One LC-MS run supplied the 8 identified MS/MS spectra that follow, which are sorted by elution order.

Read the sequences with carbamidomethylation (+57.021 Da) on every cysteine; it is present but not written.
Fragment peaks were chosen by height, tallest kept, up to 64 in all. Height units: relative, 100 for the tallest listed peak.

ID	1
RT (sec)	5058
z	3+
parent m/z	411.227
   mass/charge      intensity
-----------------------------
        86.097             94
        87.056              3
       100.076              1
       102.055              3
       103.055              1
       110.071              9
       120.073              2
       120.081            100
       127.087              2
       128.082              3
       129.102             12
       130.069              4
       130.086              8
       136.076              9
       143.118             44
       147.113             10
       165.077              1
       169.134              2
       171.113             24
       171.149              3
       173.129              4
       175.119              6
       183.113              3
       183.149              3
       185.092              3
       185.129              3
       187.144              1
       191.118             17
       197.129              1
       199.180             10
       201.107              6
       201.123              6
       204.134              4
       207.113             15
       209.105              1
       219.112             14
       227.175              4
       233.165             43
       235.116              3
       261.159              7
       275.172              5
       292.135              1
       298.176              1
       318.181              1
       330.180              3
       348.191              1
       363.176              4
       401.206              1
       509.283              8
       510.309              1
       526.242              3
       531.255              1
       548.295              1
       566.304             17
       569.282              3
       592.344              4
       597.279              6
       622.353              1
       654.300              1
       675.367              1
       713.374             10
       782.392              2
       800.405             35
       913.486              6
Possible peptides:
1. VAFISFGPHAGK isolated at M+1, probability 0.99
Explained intensity: 81%
Order not fixed by the main ion series: V1-A2, P8-H9
Peak labels: 147.113 (y1), 204.134 (y2), 275.172 (y3), 509.283 (y5), 566.304 (y6), 713.374 (y7), 800.405 (y8), 913.486 (y9), 171.113 (b2), 318.181 (b3), 129.102 (y1-H2O), 130.086 (y1-NH3), 782.392 (y8-H2O), 143.118 (a2), 173.129 (int. IS-CO), 183.113 (int. IS-H2O), 191.118 (int. AF-CO), 201.123 (int. IS), 209.105 (int. HA), 219.112 (int. AF), 233.165 (int. FI-CO), 235.116 (int. PH), 261.159 (int. FI), 330.180 (int. FIS-H2O), 348.191 (int. FIS), 363.176 (int. GPHA), 86.097 (imm. L/I), 110.071 (imm. H), 120.081 (imm. F)

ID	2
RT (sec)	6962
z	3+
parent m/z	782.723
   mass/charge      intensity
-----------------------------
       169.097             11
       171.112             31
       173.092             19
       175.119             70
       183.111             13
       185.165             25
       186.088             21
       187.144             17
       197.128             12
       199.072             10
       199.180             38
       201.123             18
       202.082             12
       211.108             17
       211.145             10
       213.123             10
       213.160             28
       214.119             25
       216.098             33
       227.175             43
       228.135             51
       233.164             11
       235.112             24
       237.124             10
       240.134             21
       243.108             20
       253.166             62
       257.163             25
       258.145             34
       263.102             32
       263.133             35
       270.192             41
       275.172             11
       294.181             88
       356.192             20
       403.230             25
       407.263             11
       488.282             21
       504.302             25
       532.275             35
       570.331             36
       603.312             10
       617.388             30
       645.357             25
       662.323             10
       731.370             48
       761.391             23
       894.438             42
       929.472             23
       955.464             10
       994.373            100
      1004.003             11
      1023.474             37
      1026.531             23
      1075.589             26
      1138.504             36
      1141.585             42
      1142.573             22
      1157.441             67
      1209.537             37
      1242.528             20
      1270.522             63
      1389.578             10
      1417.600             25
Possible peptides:
1. IRPHIFFDDQM(ox)FHIEGAQK isolated at M+1, probability 0.98
Explained intensity: 24%
Order not fixed by the main ion series: I1-R2, P3-H4, F6-D9, Q10-H13, G16-A17, Q18-K19
Peak labels: 275.172 (y2), 403.230 (y4), 532.275 (y5), 645.357 (y6), 270.192 (b2), 504.302 (b4), 617.388 (b5), 1141.585 (b9), 257.163 (y2-H2O), 258.145 (y2-NH3), 1417.600 (y12-NH3), 253.166 (b2-NH3), 175.119 (b3-H2O^2)

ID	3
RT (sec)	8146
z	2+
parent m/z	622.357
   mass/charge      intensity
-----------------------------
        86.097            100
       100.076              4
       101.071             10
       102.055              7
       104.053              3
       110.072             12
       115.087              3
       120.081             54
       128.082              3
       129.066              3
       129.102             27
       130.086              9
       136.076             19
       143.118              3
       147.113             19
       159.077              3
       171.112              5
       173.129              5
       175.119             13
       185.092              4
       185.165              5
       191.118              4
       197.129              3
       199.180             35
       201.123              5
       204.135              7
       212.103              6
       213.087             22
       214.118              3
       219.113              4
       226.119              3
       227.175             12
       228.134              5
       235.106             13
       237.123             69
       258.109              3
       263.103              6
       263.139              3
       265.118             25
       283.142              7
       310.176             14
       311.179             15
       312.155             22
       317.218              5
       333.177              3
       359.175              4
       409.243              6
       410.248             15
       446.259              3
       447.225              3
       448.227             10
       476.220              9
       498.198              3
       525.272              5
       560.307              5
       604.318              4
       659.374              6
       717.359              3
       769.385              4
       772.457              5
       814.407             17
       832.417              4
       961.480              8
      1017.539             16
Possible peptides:
1. ILGGMIVNIGEK, probability 0.95
Explained intensity: 35%
Order not fixed by the main ion series: G3-M5, G10-E11
Peak labels: 147.113 (y1), 333.177 (y3), 446.259 (y4), 560.307 (y5), 659.374 (y6), 772.457 (y7), 1017.539 (y10), 227.175 (b2), 129.102 (y1-H2O), 130.086 (y1-NH3), 199.180 (a2), 228.134 (int. LGG), 359.175 (int. LGGM), 86.097 (imm. L/I), 102.055 (imm. E), 104.053 (imm. M)

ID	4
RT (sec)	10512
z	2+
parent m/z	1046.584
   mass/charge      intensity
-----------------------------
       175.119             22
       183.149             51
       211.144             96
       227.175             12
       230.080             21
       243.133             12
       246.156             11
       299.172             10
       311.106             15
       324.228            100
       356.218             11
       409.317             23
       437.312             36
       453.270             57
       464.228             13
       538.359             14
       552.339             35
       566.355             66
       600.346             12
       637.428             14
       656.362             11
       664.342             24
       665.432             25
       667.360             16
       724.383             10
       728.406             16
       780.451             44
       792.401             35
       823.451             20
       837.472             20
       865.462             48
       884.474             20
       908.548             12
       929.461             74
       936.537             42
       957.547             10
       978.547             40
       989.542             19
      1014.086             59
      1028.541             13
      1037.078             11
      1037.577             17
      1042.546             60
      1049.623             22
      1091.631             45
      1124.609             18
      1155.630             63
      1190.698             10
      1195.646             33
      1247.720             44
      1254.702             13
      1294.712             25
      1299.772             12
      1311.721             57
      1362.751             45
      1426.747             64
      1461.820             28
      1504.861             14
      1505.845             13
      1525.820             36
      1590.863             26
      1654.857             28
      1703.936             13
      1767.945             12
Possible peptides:
1. LPILEVDGVIIHQSLAM(ox)AR isolated at M+1, probability 0.99
Explained intensity: 87%
Order not fixed by the main ion series: S14-L15, A16-M17
Peak labels: 175.119 (y1), 246.156 (y2), 464.228 (y4), 664.342 (y6), 792.401 (y7), 929.461 (y8), 1042.546 (y9), 1155.630 (y10), 1254.702 (y11), 1311.721 (y12), 656.362 (y12^2), 1426.747 (y13), 1525.820 (y14), 1654.857 (y15), 1767.945 (y16), 884.474 (y16^2), 989.542 (y18^2), 211.144 (b2), 324.228 (b3), 437.312 (b4), 566.355 (b5), 780.451 (b7), 837.472 (b8), 936.537 (b9), 1049.623 (b10), 1299.772 (b12), 600.346 (y6-CH4SO), 728.406 (y7-CH4SO), 865.462 (y8-CH4SO), 978.547 (y9-CH4SO), 1091.631 (y10-CH4SO), 1190.698 (y11-CH4SO), 1247.720 (y12-CH4SO), 1362.751 (y13-CH4SO), 1461.820 (y14-CH4SO), 1590.863 (y15-CH4SO), 1703.936 (y16-CH4SO), 957.547 (y18-CH4SO^2), 183.149 (a2), 409.317 (a4), 538.359 (a5), 908.548 (a9), 1014.086 (p-CH4SO^2), 1037.078 (p-H2O^2), 1037.577 (p-NH3^2), 227.175 (int. IL), 243.133 (int. LE), 356.218 (int. ILE), 453.270 (int. PILE), 552.339 (int. PILEV)

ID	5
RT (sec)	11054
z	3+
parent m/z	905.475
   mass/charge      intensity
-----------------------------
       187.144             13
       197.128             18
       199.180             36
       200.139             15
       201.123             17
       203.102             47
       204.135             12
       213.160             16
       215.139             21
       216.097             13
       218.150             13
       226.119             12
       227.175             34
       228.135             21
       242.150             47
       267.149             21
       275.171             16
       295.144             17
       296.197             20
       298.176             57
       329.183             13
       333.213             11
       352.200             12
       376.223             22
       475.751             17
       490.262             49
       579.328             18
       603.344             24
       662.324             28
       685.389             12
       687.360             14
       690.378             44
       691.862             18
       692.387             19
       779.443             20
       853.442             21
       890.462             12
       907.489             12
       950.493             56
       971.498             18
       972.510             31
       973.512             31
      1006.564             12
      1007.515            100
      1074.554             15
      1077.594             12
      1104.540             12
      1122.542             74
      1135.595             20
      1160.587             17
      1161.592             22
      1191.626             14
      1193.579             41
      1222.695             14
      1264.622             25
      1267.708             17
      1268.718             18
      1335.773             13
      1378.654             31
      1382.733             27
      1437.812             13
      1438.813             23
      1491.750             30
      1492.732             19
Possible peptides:
1. TTLQSLNITHILNAADGPYSINTGAK isolated at M+1, probability 0.98
Explained intensity: 64%
Order not fixed by the main ion series: L3-Q4, S5-I11, A25-K26
Peak labels: 218.150 (y2), 275.171 (y3), 376.223 (y4), 490.262 (y5), 603.344 (y6), 690.378 (y7), 853.442 (y8), 950.493 (y9), 475.751 (y9^2), 1007.515 (y10), 1122.542 (y11), 1193.579 (y12), 1264.622 (y13), 1378.654 (y14), 1491.750 (y15), 1135.595 (y22^2), 203.102 (b2), 1335.773 (b12), 200.139 (y2-H2O), 201.123 (y2-NH3), 1104.540 (y11-H2O), 298.176 (b3-H2O), 1160.587 (b22-H2O^2), 187.144 (int. TL-CO), 197.128 (int. TL-H2O), 199.180 (int. IL-CO), 215.139 (int. TL), 216.097 (int. QS), 227.175 (int. IL), 228.135 (int. LN), 242.150 (int. LQ), 329.183 (int. LQS), 352.200 (int. ITH)

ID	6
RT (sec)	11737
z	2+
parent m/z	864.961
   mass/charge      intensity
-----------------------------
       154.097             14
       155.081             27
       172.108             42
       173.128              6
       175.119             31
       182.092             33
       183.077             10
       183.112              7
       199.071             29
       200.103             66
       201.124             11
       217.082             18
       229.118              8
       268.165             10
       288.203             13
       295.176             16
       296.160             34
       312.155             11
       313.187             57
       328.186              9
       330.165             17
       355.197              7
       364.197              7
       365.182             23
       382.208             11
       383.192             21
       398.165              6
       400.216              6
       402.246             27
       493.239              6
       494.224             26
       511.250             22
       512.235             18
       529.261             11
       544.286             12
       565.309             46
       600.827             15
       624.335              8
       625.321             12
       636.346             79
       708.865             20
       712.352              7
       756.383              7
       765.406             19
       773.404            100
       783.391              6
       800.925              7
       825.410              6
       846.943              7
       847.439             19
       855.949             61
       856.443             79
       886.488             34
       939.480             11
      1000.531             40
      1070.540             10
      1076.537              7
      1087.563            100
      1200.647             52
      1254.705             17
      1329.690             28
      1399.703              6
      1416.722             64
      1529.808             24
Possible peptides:
1. QALSELSNLHAYNLR, probability 0.99
Explained intensity: 88%
Order not fixed by the main ion series: none
Peak labels: 175.119 (y1), 288.203 (y2), 402.246 (y3), 565.309 (y4), 636.346 (y5), 773.404 (y6), 886.488 (y7), 1000.531 (y8), 1087.563 (y9), 544.286 (y9^2), 1200.647 (y10), 600.827 (y10^2), 1329.690 (y11), 1416.722 (y12), 708.865 (y12^2), 1529.808 (y13), 765.406 (y13^2), 800.925 (y14^2), 200.103 (b2), 313.187 (b3), 400.216 (b4), 529.261 (b5), 756.383 (y6-NH3), 1070.540 (y9-NH3), 1399.703 (y12-NH3), 182.092 (b2-H2O), 183.077 (b2-NH3), 295.176 (b3-H2O), 296.160 (b3-NH3), 382.208 (b4-H2O), 383.192 (b4-NH3), 511.250 (b5-H2O), 512.235 (b5-NH3), 624.335 (b6-H2O), 625.321 (b6-NH3), 712.352 (b7-NH3), 825.410 (b8-H2O), 939.480 (b9-NH3), 1076.537 (b10-NH3), 172.108 (a2), 855.949 (p-H2O^2), 856.443 (p-NH3^2), 173.128 (int. LS-CO), 183.112 (int. LS-H2O), 199.071 (int. SE-H2O), 201.124 (int. LS), 217.082 (int. SE), 312.155 (int. LSE-H2O), 330.165 (int. LSE)

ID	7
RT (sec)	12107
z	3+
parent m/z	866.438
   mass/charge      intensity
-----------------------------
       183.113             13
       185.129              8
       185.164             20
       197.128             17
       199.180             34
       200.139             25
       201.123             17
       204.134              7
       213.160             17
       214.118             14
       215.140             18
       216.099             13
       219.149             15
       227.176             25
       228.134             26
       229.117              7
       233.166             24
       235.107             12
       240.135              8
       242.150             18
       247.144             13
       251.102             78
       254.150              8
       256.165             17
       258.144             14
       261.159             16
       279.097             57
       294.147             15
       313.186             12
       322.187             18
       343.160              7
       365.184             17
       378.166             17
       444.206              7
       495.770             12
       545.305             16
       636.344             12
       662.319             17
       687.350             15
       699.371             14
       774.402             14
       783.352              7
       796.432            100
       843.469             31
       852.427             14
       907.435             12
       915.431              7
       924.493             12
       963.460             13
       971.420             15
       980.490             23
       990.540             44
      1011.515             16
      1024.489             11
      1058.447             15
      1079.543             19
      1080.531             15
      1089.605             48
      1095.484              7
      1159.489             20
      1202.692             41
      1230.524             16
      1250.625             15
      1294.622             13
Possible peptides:
1. SAISRAASVFVLYATSCANNFAM(ox)K isolated at M+2, probability 0.90
Explained intensity: 26%
Order not fixed by the main ion series: S1-V9, C17-F21, M23-K24
Peak labels: 294.147 (y2), 365.184 (y3), 971.420 (y8), 1058.447 (y9), 1159.489 (y10), 1230.524 (y11), 843.469 (b9), 990.540 (b10), 495.770 (b10^2), 1089.605 (b11), 545.305 (b11^2), 1202.692 (b12), 1095.484 (y10-CH4SO), 254.150 (b3-H2O), 240.135 (int. ASV-H2O), 258.144 (int. ASV)

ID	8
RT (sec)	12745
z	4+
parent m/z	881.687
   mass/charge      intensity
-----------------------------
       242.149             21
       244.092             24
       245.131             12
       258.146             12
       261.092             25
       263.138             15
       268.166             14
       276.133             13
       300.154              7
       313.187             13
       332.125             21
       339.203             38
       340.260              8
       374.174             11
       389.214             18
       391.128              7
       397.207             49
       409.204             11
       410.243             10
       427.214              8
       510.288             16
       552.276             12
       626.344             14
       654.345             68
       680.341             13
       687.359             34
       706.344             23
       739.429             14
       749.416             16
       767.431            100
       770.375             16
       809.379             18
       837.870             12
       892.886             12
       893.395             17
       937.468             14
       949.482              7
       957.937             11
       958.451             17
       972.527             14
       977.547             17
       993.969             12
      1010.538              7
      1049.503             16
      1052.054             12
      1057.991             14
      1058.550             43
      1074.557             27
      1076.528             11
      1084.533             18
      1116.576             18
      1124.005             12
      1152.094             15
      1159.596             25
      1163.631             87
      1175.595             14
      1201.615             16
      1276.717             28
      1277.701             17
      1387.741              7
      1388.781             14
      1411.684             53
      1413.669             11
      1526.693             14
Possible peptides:
1. IPESINIPLGELMEALQM(ox)DPTEFKEQYNQK isolated at M+2, probability 0.90
Explained intensity: 61%
Order not fixed by the main ion series: I1-S4, I5-N6, P8-L9, G10-E11, E14-A15, L16-M18, P20-E22, N28-K30
Peak labels: 389.214 (y3), 552.276 (y4), 680.341 (y5), 809.379 (y6), 937.468 (y7), 1084.533 (y8), 1411.684 (y11), 706.344 (y11^2), 1526.693 (y12), 957.937 (y15^2), 1057.991 (y17^2), 427.214 (b4), 654.345 (b6), 767.431 (b7), 977.547 (b9), 1163.631 (b11), 1276.717 (b12), 258.146 (y2-NH3), 892.886 (y14-NH3^2), 409.204 (b4-H2O), 749.416 (b7-H2O), 739.429 (a7), 242.149 (int. LQ), 245.131 (int. LM), 261.092 (int. ME), 268.166 (int. PLG), 300.154 (int. LGE), 313.187 (int. ALQ), 332.125 (int. MEA), 374.174 (int. ELM), 391.128 (int. QM(ox)D), 397.207 (int. PLGE), 510.288 (int. PLGEL), 893.395 (y14-NH3^2 iso1)

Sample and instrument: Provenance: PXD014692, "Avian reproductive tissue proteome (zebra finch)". Taxon: Taeniopygia guttata. Experimental condition: run type: fraction series; extract: RIPA buffer protein extract, SDS-PAGE in-gel tryptic digest. The enzyme used for digestion was trypsin. Instrument and fragmentation method: Q Exactive, HCD.